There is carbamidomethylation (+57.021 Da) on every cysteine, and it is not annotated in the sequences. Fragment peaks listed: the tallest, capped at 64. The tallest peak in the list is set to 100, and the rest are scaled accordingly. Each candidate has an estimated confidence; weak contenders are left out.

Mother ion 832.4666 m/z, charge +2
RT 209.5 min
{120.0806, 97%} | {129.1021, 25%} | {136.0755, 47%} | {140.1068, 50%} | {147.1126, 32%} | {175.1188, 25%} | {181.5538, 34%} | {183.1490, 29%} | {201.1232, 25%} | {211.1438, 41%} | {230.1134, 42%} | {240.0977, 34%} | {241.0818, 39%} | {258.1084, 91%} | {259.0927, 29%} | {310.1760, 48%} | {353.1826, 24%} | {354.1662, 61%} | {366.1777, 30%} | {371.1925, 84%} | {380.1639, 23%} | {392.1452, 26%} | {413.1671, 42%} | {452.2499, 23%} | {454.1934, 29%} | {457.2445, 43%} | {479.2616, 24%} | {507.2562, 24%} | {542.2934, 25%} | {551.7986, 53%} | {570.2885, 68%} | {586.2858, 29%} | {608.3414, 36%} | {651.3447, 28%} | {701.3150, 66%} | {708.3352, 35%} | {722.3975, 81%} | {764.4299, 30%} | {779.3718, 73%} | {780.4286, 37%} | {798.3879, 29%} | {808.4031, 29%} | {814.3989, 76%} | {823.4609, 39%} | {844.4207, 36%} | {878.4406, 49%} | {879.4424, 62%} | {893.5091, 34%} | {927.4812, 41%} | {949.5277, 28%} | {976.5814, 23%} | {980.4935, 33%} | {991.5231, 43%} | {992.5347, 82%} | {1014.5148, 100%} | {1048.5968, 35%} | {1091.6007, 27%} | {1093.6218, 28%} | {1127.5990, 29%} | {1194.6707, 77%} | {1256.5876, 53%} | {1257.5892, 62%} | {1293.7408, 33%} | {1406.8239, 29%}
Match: QELVTK(prop)IDHILDAL 40%; something unlisted 60%
Observed mass: 1662.919 Da
Explained peaks:
m/z 230.11: a2
m/z 240.10: b2-H2O
m/z 241.08: b2-NH3
m/z 258.11: b2
m/z 353.18: b3-H2O
m/z 354.17: b3-NH3
m/z 366.18: internal IDH
m/z 371.19: b3
m/z 452.25: b4-H2O
m/z 479.26: internal IDHI
m/z 551.80: b9-H2O^2
m/z 608.34: b10-H2O^2
m/z 722.40: b12-H2O^2
m/z 823.46: parent-H2O^2
m/z 1093.62: y9
m/z 1194.67: y10
m/z 1293.74: y11
m/z 1406.82: y12

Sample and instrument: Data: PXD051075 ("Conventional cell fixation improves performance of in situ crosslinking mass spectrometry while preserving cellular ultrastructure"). Organisms in this study: Escherichia coli and Homo sapiens. Enzymatic digestion was performed using trypsin. Instrument used: Orbitrap Eclipse. Fragmentation used: HCD.